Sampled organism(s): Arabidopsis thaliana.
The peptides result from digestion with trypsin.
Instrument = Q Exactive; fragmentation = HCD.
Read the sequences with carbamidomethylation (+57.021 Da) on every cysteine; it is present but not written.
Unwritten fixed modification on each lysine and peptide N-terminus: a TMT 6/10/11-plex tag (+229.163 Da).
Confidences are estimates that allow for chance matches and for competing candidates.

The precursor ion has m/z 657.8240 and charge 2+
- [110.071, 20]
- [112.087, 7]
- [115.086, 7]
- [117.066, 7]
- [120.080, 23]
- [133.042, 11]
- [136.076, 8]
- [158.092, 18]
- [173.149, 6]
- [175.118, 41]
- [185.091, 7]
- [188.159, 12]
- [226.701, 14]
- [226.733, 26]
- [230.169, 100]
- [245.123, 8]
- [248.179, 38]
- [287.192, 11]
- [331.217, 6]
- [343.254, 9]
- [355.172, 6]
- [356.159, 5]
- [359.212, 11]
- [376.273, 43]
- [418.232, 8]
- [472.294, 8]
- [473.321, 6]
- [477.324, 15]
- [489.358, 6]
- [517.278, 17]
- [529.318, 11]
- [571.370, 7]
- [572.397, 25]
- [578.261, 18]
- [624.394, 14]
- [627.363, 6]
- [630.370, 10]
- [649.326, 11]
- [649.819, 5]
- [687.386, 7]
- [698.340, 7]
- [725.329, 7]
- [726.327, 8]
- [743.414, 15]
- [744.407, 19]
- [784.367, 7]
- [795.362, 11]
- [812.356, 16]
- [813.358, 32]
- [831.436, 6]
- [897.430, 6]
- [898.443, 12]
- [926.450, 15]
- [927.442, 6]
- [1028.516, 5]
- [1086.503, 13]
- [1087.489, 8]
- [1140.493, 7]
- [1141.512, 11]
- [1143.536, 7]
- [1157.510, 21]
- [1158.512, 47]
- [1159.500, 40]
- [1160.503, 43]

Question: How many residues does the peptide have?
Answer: Number of residues: 9.

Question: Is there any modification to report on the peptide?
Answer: No, there is none to report.

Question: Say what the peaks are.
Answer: 175.118: y1+ +R, 897.430: y7+, 287.192: b1+ +G, 418.232: b2+ +M, 578.261: b3+ +C, 725.329: b4+ +F, 812.356: b5+ +S, 158.092: y1-NH3+, 245.123: y2-NH3+, 784.367: a5+, 649.326: p-NH3++, 112.087: Imm-R-NH3, 120.080: Imm-F, 133.042: Imm-C(cam), 230.169: intact tag, 649.819: p-NH3++ M+1

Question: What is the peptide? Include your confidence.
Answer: GMCFSLQSR
Est. probability: 0.99
Apparently also in the isolation window: TADLGGSSTTTEFTK (3+), giving 376.273: y1+, 477.324: y2+, 517.278: b3+, 624.394: y3+, 630.370: b4+, 687.386: b5+, 744.407: b6+, 831.436: b7+